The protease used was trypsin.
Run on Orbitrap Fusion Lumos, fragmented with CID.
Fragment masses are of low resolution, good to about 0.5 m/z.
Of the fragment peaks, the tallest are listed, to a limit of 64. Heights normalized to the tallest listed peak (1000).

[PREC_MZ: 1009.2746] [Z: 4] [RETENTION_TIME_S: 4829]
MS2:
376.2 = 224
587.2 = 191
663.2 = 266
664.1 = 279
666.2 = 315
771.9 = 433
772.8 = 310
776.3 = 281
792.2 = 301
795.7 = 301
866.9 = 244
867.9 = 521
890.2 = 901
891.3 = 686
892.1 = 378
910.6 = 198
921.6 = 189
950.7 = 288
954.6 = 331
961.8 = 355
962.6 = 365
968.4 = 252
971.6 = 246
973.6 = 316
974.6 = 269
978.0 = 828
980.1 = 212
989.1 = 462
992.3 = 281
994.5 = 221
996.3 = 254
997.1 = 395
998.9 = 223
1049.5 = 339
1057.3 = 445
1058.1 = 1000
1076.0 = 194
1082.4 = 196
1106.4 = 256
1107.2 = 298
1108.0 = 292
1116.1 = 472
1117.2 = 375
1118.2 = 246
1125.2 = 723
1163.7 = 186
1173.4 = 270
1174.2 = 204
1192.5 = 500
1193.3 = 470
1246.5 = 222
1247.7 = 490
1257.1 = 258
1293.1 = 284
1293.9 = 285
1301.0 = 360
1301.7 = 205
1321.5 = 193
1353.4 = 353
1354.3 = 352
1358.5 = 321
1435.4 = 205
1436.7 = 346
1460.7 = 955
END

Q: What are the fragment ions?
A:
ion	m/z
y1	376.2
b10^2 or b4-NH3	587.2
y3	663.2
y12^2	771.9
y4	792.2
b7	890.2
y13^2	950.7
y22^3	954.6
b17^2	961.8
y23^3	973.6
y6	992.3
y7	1049.5
y8	1106.4
y27^3	1125.2
y17^2	1163.7
b10	1173.4
b10 iso1	1174.2
y18^2	1192.5
b20^2	1246.5
y19^2	1257.1
b12	1435.4

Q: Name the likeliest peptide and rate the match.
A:
1. (+229.16)-TSSVGNDILGFDSEGNVVNK(+229.16)PDSHGGSLEWTK(+229.16) - 99%

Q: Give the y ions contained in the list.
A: y1, y3, y4, y6, y7, y8, y12, y13, y17, y18, y19, y22, y23 and y27.

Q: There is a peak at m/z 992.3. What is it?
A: m/z 992.3 is y6: the last 6 residues (SLEWTK), charge 1+.